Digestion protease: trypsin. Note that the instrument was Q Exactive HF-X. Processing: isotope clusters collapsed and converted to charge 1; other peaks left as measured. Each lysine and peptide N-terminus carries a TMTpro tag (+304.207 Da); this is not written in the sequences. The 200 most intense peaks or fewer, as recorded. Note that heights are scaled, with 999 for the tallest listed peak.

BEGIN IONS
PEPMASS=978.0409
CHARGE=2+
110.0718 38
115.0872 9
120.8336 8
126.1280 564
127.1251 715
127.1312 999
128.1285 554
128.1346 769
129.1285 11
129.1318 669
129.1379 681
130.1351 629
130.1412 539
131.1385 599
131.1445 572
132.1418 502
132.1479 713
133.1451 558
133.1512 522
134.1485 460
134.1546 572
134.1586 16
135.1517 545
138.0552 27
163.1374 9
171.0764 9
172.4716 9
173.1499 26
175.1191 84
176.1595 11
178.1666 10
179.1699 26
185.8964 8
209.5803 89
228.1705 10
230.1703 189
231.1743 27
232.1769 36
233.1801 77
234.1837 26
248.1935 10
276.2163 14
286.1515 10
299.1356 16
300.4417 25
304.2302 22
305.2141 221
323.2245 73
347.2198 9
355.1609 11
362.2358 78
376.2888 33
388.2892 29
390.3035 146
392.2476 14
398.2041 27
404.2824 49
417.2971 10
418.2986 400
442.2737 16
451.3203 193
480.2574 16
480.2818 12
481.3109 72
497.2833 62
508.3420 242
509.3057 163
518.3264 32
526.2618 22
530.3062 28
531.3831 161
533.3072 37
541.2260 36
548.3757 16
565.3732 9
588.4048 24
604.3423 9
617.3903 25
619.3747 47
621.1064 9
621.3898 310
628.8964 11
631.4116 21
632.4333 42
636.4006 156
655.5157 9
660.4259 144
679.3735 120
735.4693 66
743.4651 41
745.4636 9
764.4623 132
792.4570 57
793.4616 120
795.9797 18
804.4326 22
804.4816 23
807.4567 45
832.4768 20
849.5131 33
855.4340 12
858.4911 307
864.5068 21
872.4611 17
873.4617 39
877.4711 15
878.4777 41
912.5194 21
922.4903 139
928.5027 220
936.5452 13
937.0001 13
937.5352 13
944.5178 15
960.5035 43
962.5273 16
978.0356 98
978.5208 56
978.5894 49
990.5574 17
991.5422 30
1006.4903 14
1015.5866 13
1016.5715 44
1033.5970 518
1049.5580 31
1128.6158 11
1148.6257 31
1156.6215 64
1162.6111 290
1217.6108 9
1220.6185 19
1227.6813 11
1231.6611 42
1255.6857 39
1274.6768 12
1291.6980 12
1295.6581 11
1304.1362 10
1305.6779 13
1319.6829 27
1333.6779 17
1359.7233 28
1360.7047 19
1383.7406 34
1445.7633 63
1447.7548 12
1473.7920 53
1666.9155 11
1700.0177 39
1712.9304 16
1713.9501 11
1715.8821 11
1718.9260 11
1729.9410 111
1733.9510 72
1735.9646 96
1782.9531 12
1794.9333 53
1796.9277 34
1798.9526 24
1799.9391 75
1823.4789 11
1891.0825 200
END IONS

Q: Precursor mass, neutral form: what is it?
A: From (m/z − 1.00728) × 2 we get 1954.067 Da.

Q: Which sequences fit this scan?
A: ILEM(+15.99)DPSNVQGK
Conf.: very high, 99%

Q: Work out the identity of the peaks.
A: 451.3203: y1, 508.3420: y2, 636.4006: y3, 735.4693: y4, 849.5131: y5, 936.5452: y6, 1033.5970: y7, 1148.6257: y8, 1295.6581: y9, 418.2986: b1, 531.3831: b2, 660.4259: b3, 807.4567: b4, 922.4903: b5, 1220.6185: b8, 1319.6829: b9, 1447.7548: b10, 619.3747: y3-NH3, 1015.5866: y7-H2O, 1016.5715: y7-NH3, 1231.6611: y9-CH4SO, 1360.7047: y10-CH4SO, 1473.7920: y11-CH4SO, 743.4651: b4-CH4SO, 858.4911: b5-CH4SO, 1156.6215: b8-CH4SO, 1255.6857: b9-CH4SO, 1383.7406: b10-CH4SO, 390.3035: a1, 632.4333: a3, 1291.6980: a9, 299.1356: int(PSN), 398.2041: int(PSNV), 526.2618: int(PSNVQ), 305.2141: cleaved tag, 126.1280: reporter ion, 127.1251: reporter ion, 127.1312: reporter ion, 128.1285: reporter ion, 128.1346: reporter ion, 129.1285: reporter ion, 129.1318: reporter ion, 129.1379: reporter ion, 130.1351: reporter ion, 130.1412: reporter ion, 131.1385: reporter ion, 131.1445: reporter ion, 132.1418: reporter ion, 132.1479: reporter ion, 133.1451: reporter ion, 133.1512: reporter ion, 134.1485: reporter ion, 134.1546: reporter ion, 134.1586: reporter ion, 135.1517: reporter ion

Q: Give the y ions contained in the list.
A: y1, y2, y3, y4, y5, y6, y7, y8 and y9.

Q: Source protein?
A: Protein O-mannosyl-transferase TMTC3 (TMTC3, Q6ZXV5), residues 764 to 775.